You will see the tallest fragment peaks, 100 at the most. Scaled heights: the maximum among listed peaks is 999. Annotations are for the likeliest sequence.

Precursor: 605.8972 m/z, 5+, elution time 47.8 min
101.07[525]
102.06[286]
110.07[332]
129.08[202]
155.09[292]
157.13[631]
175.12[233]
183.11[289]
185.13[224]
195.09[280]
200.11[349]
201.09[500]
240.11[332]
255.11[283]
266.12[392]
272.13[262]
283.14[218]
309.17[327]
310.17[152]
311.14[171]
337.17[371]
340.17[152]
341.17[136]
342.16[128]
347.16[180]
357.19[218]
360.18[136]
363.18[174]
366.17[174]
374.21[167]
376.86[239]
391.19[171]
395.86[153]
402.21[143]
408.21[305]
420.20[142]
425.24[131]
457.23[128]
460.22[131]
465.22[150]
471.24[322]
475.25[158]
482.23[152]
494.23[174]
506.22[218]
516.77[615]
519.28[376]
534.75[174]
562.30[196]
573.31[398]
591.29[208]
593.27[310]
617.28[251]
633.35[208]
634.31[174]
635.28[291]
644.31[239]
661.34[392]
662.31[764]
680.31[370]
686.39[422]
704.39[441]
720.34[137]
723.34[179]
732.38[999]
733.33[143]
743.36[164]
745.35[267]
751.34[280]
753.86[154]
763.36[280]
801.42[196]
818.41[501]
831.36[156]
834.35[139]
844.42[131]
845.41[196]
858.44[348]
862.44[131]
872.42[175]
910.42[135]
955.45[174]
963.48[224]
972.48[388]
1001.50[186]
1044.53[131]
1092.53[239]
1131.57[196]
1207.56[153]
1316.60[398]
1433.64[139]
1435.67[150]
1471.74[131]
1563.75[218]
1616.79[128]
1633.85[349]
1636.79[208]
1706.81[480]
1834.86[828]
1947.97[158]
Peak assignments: 363.18: y3 +SEK; 519.28: y4 +R; 634.31: y5 +D; 763.36: y6 +E; 862.44: y7 +V; 963.48: y8 +T; 482.23: y8++; 1092.53: y9 +E; 1207.56: y10 +D; 1563.75: y13 +LSR; 1834.86: y16 +AEA; 1947.97: y17 +I; 200.11: b3 +AAG; 337.17: b4 +H; 408.21: b5 +A; 593.27: b7 +QG; 680.31: b8 +S; 751.34: b9 +A; 617.28: y5-NH3; 745.35: y6-H2O; 844.42: y7-H2O; 845.41: y7-NH3; 1433.64: y12-NH3; 1616.79: y14-H2O; 1001.50: y18-NH3++; 662.31: b8-H2O; 733.33: b9-H2O; 723.34: b17-NH3++; 309.17: a4; 266.12: int(AGH); 110.07: H immonium
Top candidate: AAGHAQGSAQGAAIAEALSRDETVEDRSEK
How sure: almost certain
Molecular formula: C122H201N41O49
Calculated mass: 3024.4497 Da
Intensity explained: 32%
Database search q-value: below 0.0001
Protein: Uncharacterized BCR (Cgl0650, Q8NSL8)
Residues: 431-460
Species: Corynebacterium glutamicum

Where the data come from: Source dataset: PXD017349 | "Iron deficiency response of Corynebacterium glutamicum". Species: Corynebacterium glutamicum ATCC 13032. Recorded for this sample: strain: ATCC 13032; genotype: wild type; material: cells; medium: glucose minimal medium; time: late exponential phase; treatment: regular iron; dose: 36 µM iron. Protease for the digest: trypsin. MS used: TripleTOF 6600.